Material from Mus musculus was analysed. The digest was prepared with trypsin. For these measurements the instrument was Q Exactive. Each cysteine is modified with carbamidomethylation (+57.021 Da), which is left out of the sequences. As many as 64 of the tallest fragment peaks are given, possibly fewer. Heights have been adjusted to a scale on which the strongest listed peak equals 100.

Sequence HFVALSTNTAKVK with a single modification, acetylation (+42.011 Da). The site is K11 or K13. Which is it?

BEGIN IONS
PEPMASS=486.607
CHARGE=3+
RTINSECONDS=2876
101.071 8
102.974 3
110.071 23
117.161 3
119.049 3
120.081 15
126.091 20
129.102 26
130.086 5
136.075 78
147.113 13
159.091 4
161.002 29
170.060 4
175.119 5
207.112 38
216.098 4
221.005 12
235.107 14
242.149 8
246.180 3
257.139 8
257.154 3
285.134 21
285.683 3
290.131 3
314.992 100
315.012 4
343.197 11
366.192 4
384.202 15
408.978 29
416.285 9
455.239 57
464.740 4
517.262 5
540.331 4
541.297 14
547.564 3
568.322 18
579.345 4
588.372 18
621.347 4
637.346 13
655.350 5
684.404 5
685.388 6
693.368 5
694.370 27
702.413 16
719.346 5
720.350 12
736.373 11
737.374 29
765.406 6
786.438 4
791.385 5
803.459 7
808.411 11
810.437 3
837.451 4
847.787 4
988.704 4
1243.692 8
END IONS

The ion evidence from y1 at 147.113 and y2 at 246.180 matches a modified K11 and not a modification on K13. The modification lies on K11, hence HFVALSTNTAK[Acetyl]VK.

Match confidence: very strong
Peak assignments:
ion	m/z
b4	455.239
y1-H2O	129.102
H immonium	110.071
b2	285.134
K(ac)-NH3 immonium	126.091
b5	568.322
y5	588.372
y6	702.413
F immonium	120.081
b3	384.202
b6-H2O	637.346
y1	147.113
y6-NH3++	343.197
y3	416.285
a2	257.139
y7	803.459
y6-NH3	685.388
y6-H2O	684.404
b6	655.350
y1-NH3	130.086
y7-NH3	786.438
a5	540.331
b3-H2O	366.192
y5-H2O++	285.683
y2	246.180